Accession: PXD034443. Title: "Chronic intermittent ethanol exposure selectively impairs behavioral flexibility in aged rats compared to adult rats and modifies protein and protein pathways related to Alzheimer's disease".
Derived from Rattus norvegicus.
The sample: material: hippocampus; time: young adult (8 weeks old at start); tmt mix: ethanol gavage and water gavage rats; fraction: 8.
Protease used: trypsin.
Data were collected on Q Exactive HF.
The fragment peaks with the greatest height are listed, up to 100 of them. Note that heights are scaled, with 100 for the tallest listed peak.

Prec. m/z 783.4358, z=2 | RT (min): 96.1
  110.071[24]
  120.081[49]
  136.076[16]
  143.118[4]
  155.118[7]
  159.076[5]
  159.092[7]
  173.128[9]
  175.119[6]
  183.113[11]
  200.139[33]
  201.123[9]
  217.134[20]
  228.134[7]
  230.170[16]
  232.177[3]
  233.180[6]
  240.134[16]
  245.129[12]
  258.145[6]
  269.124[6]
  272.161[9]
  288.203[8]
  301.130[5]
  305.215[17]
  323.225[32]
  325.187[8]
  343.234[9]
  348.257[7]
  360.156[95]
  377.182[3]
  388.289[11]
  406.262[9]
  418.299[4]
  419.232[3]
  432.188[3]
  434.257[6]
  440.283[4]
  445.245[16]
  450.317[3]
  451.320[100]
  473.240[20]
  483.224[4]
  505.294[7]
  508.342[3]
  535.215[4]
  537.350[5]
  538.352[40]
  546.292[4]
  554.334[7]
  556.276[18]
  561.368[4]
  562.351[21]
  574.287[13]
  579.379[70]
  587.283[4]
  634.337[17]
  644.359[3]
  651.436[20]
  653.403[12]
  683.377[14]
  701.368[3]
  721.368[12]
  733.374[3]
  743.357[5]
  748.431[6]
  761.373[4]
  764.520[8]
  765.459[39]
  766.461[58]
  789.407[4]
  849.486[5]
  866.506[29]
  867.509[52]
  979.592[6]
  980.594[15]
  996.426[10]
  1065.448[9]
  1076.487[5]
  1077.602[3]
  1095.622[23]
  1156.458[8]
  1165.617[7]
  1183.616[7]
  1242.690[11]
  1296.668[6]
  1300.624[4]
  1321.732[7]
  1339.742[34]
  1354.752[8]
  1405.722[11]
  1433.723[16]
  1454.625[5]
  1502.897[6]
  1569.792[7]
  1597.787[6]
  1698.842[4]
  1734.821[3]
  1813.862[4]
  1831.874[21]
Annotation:
451.320,y1 +K[TMTpro]
579.379,y2 +Q
765.459,y3 +W
866.506,y4 +T
979.592,y5 +L
228.134,b2 +NL
325.187,b3 +P
587.283,b5 +FD
561.368,y2-H2O
562.351,y2-NH3
748.431,y3-NH3
849.486,y4-NH3
200.139,a2
360.156,int(PFD)
473.240,int(LPFD)
574.287,int(PFDLT)
120.081,imm(F)
159.092,imm(W)
305.215,tag ion
Best match: NLPFDLTWQK[TMTpro], 99%
PTMs: a TMTpro tag on K10
Chemical formula: C68[13C]7H113N15[15N]2O19
Bond coverage: 7 of 9
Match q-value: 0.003